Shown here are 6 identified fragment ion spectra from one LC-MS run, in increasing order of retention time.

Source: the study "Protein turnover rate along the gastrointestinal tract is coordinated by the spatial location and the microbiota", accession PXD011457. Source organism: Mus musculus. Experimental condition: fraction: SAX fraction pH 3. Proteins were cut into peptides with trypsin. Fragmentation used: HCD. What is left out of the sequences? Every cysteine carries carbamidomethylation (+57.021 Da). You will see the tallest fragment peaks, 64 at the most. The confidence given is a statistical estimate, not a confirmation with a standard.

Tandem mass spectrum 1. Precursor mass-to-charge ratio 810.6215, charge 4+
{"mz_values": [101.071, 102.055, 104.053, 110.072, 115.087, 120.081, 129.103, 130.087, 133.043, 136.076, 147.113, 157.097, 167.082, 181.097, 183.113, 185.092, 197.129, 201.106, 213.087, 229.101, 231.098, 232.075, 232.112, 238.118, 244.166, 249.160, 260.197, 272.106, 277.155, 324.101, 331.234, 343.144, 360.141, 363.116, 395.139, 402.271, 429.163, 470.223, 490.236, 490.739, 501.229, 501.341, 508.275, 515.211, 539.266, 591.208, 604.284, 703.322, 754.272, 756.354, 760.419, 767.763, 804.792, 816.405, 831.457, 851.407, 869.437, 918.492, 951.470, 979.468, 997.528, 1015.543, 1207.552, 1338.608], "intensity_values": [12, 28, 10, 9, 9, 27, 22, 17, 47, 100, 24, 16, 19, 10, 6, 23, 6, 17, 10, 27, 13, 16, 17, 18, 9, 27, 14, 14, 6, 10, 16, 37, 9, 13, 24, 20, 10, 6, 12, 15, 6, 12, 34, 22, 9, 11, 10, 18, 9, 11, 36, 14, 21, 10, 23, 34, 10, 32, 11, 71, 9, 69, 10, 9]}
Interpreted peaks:
- y1 +K, 147.113
- y2 +I, 260.197
- y3 +A, 331.234
- y4 +A, 402.271
- y5 +V, 501.341
- y8 +GSD, 760.419
- y9 +A, 831.457
- y10 +S, 918.492
- y11 +P, 1015.543
- y11++, 508.275
- b2 +YL, 277.155
- b7, 851.407
- b8 +Q, 979.468
- b8++, 490.236
- b10 +PM, 1207.552
- b10++, 604.284
- b11 +M, 1338.608
- y1-H2O, 129.103
- y1-NH3, 130.087
- y11-H2O, 997.528
- a2, 249.160
- a8, 951.470
- internal PS-CO, 157.097
- internal PS-H2O, 167.082
- internal PS, 185.092
- internal PM-CO, 201.106
- internal TE-H2O, 213.087
- internal PM, 229.101
- internal TE, 231.098
- internal CA, 232.075
- internal YC, 324.101
- internal PMM, 360.141
- internal MCA, 363.116
- internal CAY, 395.139
- internal PSAGSD, 515.211
- internal PMMCA, 591.208
- internal PMMCAY, 754.272
- imm(Q), 101.071
- imm(E), 102.055
- imm(M), 104.053
- imm(C(cam)), 133.043
- imm(Y), 136.076
- b8++ iso1, 490.739
Match: YLGRMTEQPMMCAYCVTEPSAGSDVAAIK isolated at M+3
Match probability: 0.99
PTMs: only the fixed ones
Monoisotopic mass: 3235.4480 Da
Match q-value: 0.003
Species: Mus musculus
Observed mass: 3238.457 Da (M+3 peak)

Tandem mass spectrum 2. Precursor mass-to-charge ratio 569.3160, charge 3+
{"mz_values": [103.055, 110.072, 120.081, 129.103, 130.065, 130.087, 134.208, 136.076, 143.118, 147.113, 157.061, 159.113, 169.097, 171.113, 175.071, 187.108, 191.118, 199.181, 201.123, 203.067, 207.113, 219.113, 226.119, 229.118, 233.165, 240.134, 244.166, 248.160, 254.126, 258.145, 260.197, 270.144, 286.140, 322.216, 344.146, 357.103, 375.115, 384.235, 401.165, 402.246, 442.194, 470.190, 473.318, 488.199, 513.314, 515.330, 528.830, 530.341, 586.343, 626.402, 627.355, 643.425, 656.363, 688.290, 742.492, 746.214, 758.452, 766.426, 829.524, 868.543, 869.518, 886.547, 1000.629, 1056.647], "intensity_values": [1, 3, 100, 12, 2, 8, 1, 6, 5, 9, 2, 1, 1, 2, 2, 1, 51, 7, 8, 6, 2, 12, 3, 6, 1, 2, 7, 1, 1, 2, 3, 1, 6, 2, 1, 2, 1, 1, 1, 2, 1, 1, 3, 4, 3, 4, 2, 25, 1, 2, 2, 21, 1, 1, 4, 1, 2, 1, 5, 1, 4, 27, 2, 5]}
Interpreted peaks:
- y1 +K, 147.113
- y2 +I, 260.197
- y4 +GR, 473.318
- y5 +G, 530.341
- y6 +L, 643.425
- y6++, 322.216
- y7 +V, 742.492
- y8 +S, 829.524
- y9 +G, 886.547
- y11 +GI, 1056.647
- y11++, 528.830
- y12++ +D, 586.343
- b2 +AF, 219.113
- y1-H2O, 129.103
- y1-NH3, 130.087
- y5-NH3, 513.314
- y6-NH3, 626.402
- y9-H2O, 868.543
- y9-NH3, 869.518
- b7-H2O, 688.290
- a2, 191.118
- internal GI-CO, 143.118
- internal SV-CO, 159.113
- internal SV-H2O, 169.097
- internal GI, 171.113
- internal SD-CO, 175.071
- internal SV, 187.108
- internal DL-CO, 201.123
- internal SD, 203.067
- internal DL, 229.118
- internal IGS-H2O, 240.134
- internal IGS, 258.145
- internal LDG, 286.140
- internal DLD, 344.146
- internal LGGR, 384.235
- internal DLDG, 401.165
- imm(F), 120.081
Match: AFSDLDGIGSVLGGRIK isolated at M+1
Match probability: 0.99
PTMs: none
Monoisotopic mass: 1703.9206 Da
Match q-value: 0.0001
Species: Mus musculus
Observed mass: 1704.926 Da (M+1 peak)

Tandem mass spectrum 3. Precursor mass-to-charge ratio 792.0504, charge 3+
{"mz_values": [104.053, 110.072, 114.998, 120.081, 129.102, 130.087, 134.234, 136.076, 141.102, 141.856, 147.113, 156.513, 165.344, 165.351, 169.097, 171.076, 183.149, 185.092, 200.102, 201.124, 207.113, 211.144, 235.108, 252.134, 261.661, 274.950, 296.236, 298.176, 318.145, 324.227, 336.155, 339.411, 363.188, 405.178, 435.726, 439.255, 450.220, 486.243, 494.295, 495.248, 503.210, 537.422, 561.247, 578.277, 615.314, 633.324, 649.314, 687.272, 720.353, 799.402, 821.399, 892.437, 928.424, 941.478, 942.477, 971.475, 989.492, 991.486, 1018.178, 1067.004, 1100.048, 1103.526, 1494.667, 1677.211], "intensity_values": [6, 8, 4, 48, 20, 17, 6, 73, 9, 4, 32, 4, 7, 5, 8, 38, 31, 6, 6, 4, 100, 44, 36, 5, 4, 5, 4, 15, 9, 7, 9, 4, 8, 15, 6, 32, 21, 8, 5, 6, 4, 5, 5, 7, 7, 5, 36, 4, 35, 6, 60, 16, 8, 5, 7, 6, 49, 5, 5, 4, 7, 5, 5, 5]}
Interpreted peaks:
- y1 +K, 147.113
- y3 +SE, 363.188
- y4 +S, 450.220
- y5 +Q, 578.277
- y6 +A, 649.314
- y7 +A, 720.353
- y8 +T, 821.399
- y9 +A, 892.437
- y10 +P, 989.492
- y10++, 495.248
- y11 +N, 1103.526
- b2 +AY, 235.108
- b3 +T, 336.155
- b6 +SPL, 633.324
- y1-H2O, 129.102
- y1-NH3, 130.087
- y5-NH3, 561.247
- y10-H2O, 971.475
- y10-H2O++, 486.243
- b3-H2O, 318.145
- b4-H2O, 405.178
- b6-H2O, 615.314
- a2, 207.113
- internal PA-CO, 141.102
- internal PA, 169.097
- internal PL-CO, 183.149
- internal SP, 185.092
- internal AQ, 200.102
- internal PL, 211.144
- internal SPL, 298.176
- internal PLI, 324.227
- internal PLID, 439.255
- imm(M), 104.053
- imm(F), 120.081
- imm(Y), 136.076
Match: AYTSPLIDM[Oxidation]FNNPATAAQSSEK isolated at M+2
Match probability: 0.85
PTMs: oxidation on M9
Monoisotopic mass: 2371.1002 Da
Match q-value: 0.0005
Species: Mus musculus
Observed mass: 2373.129 Da (M+2 peak)

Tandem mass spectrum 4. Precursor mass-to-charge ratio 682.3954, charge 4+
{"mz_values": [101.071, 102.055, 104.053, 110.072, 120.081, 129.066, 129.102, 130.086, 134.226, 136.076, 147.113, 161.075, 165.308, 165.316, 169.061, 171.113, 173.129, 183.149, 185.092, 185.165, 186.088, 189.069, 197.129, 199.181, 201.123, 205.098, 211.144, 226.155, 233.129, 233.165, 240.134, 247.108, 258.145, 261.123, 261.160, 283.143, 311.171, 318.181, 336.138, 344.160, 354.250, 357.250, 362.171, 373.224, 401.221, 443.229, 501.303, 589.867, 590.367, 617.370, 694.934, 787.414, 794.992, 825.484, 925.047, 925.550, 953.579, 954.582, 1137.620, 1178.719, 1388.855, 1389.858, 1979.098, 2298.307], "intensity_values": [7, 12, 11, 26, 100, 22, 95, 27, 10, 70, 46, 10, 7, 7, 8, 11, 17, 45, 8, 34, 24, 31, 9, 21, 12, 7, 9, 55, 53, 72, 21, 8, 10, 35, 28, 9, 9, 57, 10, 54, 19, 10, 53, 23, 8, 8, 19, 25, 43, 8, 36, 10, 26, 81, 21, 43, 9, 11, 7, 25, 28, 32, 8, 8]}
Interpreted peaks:
- y1 +K, 147.113
- y3 +PL, 357.250
- y5 +SG, 501.303
- y8 +PVQ, 825.484
- y9 +K, 953.579
- y11 +PK, 1178.719
- y11++, 589.867
- y13 +PL, 1388.855
- y13++, 694.934
- y15++ +TV, 794.992
- y17++ +PY, 925.047
- b2 +LF, 261.160
- b3 +G, 318.181
- y1-H2O, 129.102
- y1-NH3, 130.086
- b8-H2O, 787.414
- a2, 233.165
- internal GM-CO, 161.075
- internal LG, 171.113
- internal TV-CO, 173.129
- internal PL-CO, 183.149
- internal GM, 189.069
- internal VP, 197.129
- internal TV, 201.123
- internal FG, 205.098
- internal PL, 211.144
- internal PK, 226.155
- internal PY-CO, 233.129
- internal LGS-H2O, 240.134
- internal LGS, 258.145
- internal PY, 261.123
- internal FGM, 336.138
- internal PYT-H2O, 344.160
- internal PKK, 354.250
- internal PYT, 362.171
- internal GMVL, 401.221
- imm(Q), 101.071
- imm(M), 104.053
- imm(F), 120.081
- imm(Y), 136.076
- y11++ iso1, 590.367
- y17++ iso1, 925.550
- y9 iso1, 954.582
- y13 iso1, 1389.858
Match: LFGMVLGSAPYTVPLPKKPVQSGPLK isolated at M+2
Match probability: 0.90
PTMs: none
Monoisotopic mass: 2723.5448 Da
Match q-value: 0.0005
Species: Mus musculus
Observed mass: 2725.552 Da (M+2 peak)

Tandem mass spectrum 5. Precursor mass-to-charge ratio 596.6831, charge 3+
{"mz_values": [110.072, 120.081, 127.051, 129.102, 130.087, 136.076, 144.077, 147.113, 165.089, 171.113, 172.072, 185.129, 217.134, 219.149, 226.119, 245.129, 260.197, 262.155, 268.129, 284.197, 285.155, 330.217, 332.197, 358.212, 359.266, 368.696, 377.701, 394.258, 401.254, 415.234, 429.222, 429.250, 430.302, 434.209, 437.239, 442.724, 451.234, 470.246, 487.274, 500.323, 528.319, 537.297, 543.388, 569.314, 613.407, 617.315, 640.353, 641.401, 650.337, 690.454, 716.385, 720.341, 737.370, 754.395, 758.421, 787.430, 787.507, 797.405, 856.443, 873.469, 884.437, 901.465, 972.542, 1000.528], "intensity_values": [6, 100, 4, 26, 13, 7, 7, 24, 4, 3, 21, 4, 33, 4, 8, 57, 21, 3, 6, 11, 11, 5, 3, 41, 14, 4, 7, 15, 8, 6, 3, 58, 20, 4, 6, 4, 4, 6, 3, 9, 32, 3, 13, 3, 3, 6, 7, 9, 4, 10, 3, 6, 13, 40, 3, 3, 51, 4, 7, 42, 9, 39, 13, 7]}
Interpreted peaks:
- y1 +K, 147.113
- y2 +L, 260.197
- y3 +V, 359.266
- y4 +A, 430.302
- y5 +I, 543.388
- y6 +F, 690.454
- y7 +P, 787.507
- y7++, 394.258
- b2 +NG, 172.072
- b3 +L, 285.155
- b5 +QR, 569.314
- b6 +A, 640.353
- b7 +N, 754.395
- b7++, 377.701
- b8 +F, 901.465
- b8++, 451.234
- b9 +V, 1000.528
- y1-H2O, 129.102
- y1-NH3, 130.087
- b3-NH3, 268.129
- b7-NH3, 737.370
- b7-H2O++, 368.696
- b8-NH3, 884.437
- b8-NH3++, 442.724
- a2, 144.077
- a8, 873.469
- a9, 972.542
- internal GL, 171.113
- internal IA, 185.129
- internal PF-CO, 217.134
- internal PF, 245.129
- internal IAV, 284.197
- internal FIA, 332.197
- internal PFI, 358.212
- internal PFIA, 429.250
- internal QRAN, 470.246
- internal PFIAV, 528.319
- internal PFIAVL, 641.401
- imm(F), 120.081
Match: NGLQRANFVPFIAVLK isolated at M+1
Match probability: 0.99
PTMs: none
Monoisotopic mass: 1786.0254 Da
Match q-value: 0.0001
Species: Mus musculus
Observed mass: 1787.027 Da (M+1 peak)

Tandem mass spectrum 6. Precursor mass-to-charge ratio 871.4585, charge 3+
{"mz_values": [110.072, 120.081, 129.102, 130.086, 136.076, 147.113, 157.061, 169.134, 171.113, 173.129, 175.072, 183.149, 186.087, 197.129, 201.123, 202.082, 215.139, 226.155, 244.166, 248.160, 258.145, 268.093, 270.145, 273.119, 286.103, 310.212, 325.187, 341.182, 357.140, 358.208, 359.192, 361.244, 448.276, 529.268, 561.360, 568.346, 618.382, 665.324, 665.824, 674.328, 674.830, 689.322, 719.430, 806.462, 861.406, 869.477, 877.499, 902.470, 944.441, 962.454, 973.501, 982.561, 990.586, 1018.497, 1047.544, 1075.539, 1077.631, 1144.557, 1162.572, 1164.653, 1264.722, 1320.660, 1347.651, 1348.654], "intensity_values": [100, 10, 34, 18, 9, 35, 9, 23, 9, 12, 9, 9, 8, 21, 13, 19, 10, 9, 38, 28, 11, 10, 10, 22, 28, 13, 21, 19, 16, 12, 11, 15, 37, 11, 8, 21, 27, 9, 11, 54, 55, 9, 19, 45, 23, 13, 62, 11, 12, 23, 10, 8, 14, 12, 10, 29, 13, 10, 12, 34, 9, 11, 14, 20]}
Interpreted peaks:
- y1 +K, 147.113
- y2 +T, 248.160
- y3 +L, 361.244
- y4 +S, 448.276
- y5 +L, 561.360
- y6 +G, 618.382
- y7 +T, 719.430
- y8 +S, 806.462
- y9 +A, 877.499
- y10 +L, 990.586
- y12 +SS, 1164.653
- b7, 689.322
- b9 +AT, 861.406
- b10 +T, 962.454
- b11 +L, 1075.539
- b12 +S, 1162.572
- b14 +NA, 1347.651
- b14++, 674.328
- y1-H2O, 129.102
- y1-NH3, 130.086
- b3-H2O, 286.103
- b4-H2O, 357.140
- b10-H2O, 944.441
- b11-H2O++, 529.268
- b12-H2O, 1144.557
- b14-H2O++, 665.324
- a2, 175.072
- a11, 1047.544
- internal AV, 171.113
- internal LS-CO, 173.129
- internal NA, 186.087
- internal TL-H2O, 197.129
- internal LS, 201.123
- internal SN, 202.082
- internal TL, 215.139
- internal AVS, 258.145
- internal SNA, 273.119
- internal SSLA, 359.192
- b14-H2O++ iso1, 665.824
- b14++ iso1, 674.830
- b14 iso1, 1348.654
Match: DSTAASRATTLSNAVSSLASTGLSLTK isolated at M+2
Match probability: 0.99
PTMs: none
Monoisotopic mass: 2609.3508 Da
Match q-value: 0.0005
Species: Mus musculus
Observed mass: 2611.354 Da (M+2 peak)